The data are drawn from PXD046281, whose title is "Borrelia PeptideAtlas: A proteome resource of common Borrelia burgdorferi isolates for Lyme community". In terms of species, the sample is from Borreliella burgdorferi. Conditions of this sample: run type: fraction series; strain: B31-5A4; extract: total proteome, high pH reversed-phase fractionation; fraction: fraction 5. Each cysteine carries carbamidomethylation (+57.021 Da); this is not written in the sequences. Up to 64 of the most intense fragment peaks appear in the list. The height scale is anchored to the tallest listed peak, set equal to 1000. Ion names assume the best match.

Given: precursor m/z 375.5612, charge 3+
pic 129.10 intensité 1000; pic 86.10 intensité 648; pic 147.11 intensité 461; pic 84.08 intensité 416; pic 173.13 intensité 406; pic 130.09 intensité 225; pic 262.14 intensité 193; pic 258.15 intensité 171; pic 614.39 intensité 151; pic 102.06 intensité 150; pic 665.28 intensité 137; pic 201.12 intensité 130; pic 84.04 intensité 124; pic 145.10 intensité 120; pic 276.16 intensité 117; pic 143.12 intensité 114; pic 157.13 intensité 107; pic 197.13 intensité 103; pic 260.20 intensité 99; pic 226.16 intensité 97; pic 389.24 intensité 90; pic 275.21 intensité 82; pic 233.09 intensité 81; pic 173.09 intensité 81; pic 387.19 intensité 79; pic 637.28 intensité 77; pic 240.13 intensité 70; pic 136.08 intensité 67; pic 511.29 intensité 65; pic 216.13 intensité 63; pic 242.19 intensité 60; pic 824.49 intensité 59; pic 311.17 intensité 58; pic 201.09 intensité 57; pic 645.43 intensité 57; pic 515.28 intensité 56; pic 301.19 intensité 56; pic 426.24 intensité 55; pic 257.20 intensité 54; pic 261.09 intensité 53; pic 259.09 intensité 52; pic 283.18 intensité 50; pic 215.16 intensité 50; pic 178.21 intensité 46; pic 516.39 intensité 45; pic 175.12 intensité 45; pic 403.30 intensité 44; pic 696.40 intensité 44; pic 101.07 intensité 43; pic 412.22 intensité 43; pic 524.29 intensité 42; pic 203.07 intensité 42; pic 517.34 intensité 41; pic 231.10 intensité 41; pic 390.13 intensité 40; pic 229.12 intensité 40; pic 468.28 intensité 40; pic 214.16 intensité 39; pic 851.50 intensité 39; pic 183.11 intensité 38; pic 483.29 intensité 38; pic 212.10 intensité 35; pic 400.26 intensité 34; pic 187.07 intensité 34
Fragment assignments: 147.11 is y(1) +K; 260.20 is y(2) +I; 517.34 is y(5) +ISG; 614.39 is y(6) +P; 283.18 is b(3) +KGP; 511.29 is b(5) +IN[Deamidated]; 129.10 is y(1)-H2O; 130.09 is y(1)-NH3; 242.19 is y(2)-H2O; 824.49 is y(8)-H2O; 483.29 is a(5); 240.13 is internal ISG-H2O; 258.15 is internal ISG; 468.28 is internal PISGI; 84.08 is imm(K-NH3); 86.10 is imm(L/I)
Potential peptides:
* KGPIN[Deamidated]PISGIK | 99%
Modified residues: deamidation on N5
Molecular formula: C51H89N13O15
Monoisotopic mass: 1123.6601 Da
Mass error: +1.5 ppm
Bond coverage: 5 of 10
Precursor neutral mass: 1123.662 Da
Order not shown by the fragments: K1-P3, I4-N5, I7-G9